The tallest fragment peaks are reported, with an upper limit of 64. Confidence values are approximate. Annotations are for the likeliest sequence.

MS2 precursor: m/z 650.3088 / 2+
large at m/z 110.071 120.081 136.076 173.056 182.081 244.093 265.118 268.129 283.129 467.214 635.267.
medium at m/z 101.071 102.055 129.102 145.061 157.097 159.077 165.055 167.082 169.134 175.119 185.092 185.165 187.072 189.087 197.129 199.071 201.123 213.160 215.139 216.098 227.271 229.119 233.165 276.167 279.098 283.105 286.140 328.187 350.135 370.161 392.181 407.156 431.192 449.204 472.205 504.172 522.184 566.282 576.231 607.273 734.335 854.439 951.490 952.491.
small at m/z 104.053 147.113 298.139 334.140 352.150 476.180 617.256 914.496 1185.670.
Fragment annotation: 182.081 -> y1, 283.129 -> y2, 370.161 -> y3, 467.214 -> y4, 566.282 -> y5, 173.056 -> b2, 244.093 -> b3, 407.156 -> b4, 522.184 -> b5, 635.267 -> b6, 734.335 -> b7, 265.118 -> y2-18, 352.150 -> y3-18, 449.204 -> y4-18, 504.172 -> b5-18, 617.256 -> b6-18, 145.061 -> a2, 216.098 -> a3, 607.273 -> a6, 157.097 -> internal PS-28, 167.082 -> internal PS-18, 169.134 -> internal VP-28, 185.092 -> internal PS, 185.165 -> internal LV-28, 189.087 -> internal ST, 197.129 -> internal VP, 201.123 -> internal DL-28, 213.160 -> internal LV, 229.119 -> internal DL, 268.129 -> internal PST-18, 279.098 -> internal YD, 286.140 -> internal PST, 328.187 -> internal DLV, 350.135 -> internal AYD, 392.181 -> internal YDL, 136.076 -> immonium Y
Suggested sequence: DGAYDLVVPSTY
Conf.: 99%
Alternatives: none found
Modifications: none
Calculated monoisotopic mass: 1298.6030 Da
Bonds covered: 10 of 11
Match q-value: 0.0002
Precursor neutral mass: 1298.603 Da
Order not shown by the fragments: D1-G2

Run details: enzyme=trypsin. Acquired with HCD fragmentation.